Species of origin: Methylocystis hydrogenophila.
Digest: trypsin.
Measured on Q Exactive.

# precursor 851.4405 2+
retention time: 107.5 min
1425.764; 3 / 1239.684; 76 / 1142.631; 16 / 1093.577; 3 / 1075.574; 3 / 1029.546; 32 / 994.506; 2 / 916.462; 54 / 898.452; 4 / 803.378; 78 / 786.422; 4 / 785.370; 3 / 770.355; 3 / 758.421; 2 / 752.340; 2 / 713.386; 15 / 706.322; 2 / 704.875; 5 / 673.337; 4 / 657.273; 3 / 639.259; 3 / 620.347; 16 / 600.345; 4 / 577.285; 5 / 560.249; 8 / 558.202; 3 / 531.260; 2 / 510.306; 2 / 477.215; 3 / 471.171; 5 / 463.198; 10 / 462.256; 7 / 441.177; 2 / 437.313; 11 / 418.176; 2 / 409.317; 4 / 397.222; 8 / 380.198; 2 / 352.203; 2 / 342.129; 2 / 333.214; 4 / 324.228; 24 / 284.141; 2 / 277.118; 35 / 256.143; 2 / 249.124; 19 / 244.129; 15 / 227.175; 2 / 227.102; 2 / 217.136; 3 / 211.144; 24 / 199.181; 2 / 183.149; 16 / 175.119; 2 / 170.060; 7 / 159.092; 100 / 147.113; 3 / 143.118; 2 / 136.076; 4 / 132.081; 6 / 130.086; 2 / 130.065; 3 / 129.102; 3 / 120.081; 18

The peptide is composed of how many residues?
The peptide has 14 residues.

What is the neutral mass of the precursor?
The m/z less the proton mass (1.00728), all multiplied by 2, is 1700.866 Da.

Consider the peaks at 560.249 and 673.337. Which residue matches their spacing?
The interval measures 113.088 and matches leucine or isoleucine (L/I), residue mass 113.084.

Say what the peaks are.
147.113  y1 +K
333.214  y3 +SV
462.256  y4 +E
577.285  y5 +D
706.322  y6 +E
803.378  y7 +P
916.462  y8 +L
1029.546  y9 +I
1142.631  y10 +L
1239.684  y11 +P
620.347  y11++
1425.764  y12 +W
713.386  y12++
277.118  b2 +FE
463.198  b3 +W
560.249  b4 +P
673.337  b5 +L
786.422  b6 +I
129.102  y1-H2O
130.086  y1-NH3
785.370  y7-H2O
898.452  y8-H2O
704.875  y12-NH3++
249.124  a2
758.421  a6
183.149  internal PL-CO
199.181  internal LI-CO
211.144  internal PL
227.102  internal PE
227.175  internal LI
256.143  internal WP-CO
284.141  internal WP
324.228  internal PLI
342.129  internal PED
397.222  internal WPL
437.313  internal PLIL
471.171  internal PEDE
510.306  internal WPLI
558.202  internal PEDES
657.273  internal PEDESV
120.081  immonium F
159.092  immonium W

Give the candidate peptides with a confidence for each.
#1 FEWPLILPEDESVK (confidence 99%)

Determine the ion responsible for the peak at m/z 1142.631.
The signal at m/z 1142.631 is annotated y10: the last 10 residues (LILPEDESVK), charge 1+.

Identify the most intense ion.
The signal at m/z 159.092 corresponds to immonium W, namely the immonium ion of tryptophan.